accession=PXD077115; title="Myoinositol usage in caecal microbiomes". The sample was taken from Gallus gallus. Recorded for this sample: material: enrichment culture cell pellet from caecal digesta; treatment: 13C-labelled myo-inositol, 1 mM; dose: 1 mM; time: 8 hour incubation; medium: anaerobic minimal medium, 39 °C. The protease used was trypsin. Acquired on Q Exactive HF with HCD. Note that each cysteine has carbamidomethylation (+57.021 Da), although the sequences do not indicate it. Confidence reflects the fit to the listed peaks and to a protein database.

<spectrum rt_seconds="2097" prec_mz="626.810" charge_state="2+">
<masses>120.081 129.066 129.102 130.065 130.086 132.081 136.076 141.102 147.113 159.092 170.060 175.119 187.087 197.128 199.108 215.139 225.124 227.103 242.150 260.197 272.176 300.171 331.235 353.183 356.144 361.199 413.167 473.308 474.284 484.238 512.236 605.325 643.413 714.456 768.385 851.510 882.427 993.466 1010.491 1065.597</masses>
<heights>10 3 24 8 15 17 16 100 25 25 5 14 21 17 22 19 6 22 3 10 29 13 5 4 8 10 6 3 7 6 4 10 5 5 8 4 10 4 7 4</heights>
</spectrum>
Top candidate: ELQNYMIWR 99%
Modifications: none
Formula: C57H85N15O15S
Theoretical neutral mass: 1251.6070 Da
Species: Gallus gallus
Neutral mass: 1251.605 Da
Fragment matches: 136.076 -> imm. Y; 159.092 -> imm. W; 175.119 -> y1; 215.139 -> a2; 225.124 -> b2-H2O; 353.183 -> b3-H2O; 361.199 -> y2; 474.284 -> y3; 605.325 -> y4; 768.385 -> y5; 882.427 -> y6; 993.466 -> y7-NH3; 1010.491 -> y7
Further peaks fit a co-eluting peptide: LWPEEGVVDHAGIAAALK [z=3] - 147.113 -> y1; 260.197 -> y2; 300.171 -> b2; 331.235 -> y3; 473.308 -> y5; 643.413 -> y7; 714.456 -> y8; 851.510 -> y9